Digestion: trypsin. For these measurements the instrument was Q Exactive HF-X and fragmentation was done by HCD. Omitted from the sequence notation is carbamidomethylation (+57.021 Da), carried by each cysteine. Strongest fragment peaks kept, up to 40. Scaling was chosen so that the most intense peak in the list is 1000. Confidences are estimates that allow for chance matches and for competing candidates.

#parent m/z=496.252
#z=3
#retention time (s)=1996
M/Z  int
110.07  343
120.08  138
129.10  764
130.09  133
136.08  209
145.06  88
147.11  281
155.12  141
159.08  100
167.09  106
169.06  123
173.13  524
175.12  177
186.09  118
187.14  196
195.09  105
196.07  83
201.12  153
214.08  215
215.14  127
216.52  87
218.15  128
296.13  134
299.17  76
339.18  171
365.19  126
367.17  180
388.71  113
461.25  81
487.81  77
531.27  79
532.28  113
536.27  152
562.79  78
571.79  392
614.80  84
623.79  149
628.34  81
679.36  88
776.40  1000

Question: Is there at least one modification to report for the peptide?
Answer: Modifications to report: none.

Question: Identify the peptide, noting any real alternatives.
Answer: GSSLATGHPFAATGGR
ID confidence: very strong, 99%

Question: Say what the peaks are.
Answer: y8 (776.40), SL-CO internal (173.13), y12(2+) (571.79), H immonium (110.07), b3-H2O (214.08), ATGH internal (367.17), y1 (175.12), SL internal (201.12), y11(2+) (536.27), F immonium (120.08), TGH internal (296.13), y8(2+) (388.71), y6 (532.28), GH-CO internal (167.09), GH internal (195.09), TG internal (159.08), b2 (145.06), y7 (679.36), y5 (461.25), y13(2+) (628.34), y12-H2O(2+) (562.79)

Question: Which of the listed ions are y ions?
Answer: y1, y5, y6, y7, y8, y11, y12 and y13.

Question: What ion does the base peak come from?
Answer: m/z 776.40: y8, the last 8 residues (PFAATGGR), charge 1+.